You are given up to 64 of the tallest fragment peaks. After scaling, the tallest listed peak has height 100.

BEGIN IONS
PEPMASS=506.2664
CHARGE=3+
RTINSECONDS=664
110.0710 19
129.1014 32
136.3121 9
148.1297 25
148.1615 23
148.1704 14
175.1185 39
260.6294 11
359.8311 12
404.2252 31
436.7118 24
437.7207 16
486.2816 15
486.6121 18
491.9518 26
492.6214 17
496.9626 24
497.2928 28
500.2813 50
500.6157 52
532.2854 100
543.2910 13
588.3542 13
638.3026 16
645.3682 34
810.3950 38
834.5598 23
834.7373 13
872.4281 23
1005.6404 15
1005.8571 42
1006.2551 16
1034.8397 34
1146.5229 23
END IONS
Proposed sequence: KASQQSNQIQTQR
Posterior probability: 90%
Monoisotopic mass: 1515.7754 Da | Mass error: +1.3 ppm | Cleavages seen: 5 of 12 | Protein: CTD small phosphatase-like protein 2 (CTDSPL2, Q05D32) | Protein positions: 7-19 | Taxon: Homo sapiens | Precursor neutral mass: 1515.777 Da | Residues the ladder does not order: K1-Q5, S6-Q8, T11-Q12
Fragment ions: 532.2854 y4+ | 175.1185 y1+ | 645.3682 y5+ | 404.2252 y3+ | 436.7118 b8++ | 872.4281 b8+ | 543.2910 b5+

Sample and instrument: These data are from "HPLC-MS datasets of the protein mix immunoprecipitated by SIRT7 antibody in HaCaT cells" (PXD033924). The sample was sourced from Homo sapiens. Sample details: strain: HaCaT; material: keratinocyte cell lysate; medium: DMEM with 10% fetal bovine serum. Proteolytic enzyme: trypsin. Note that the data were acquired on Orbitrap Fusion with HCD fragmentation.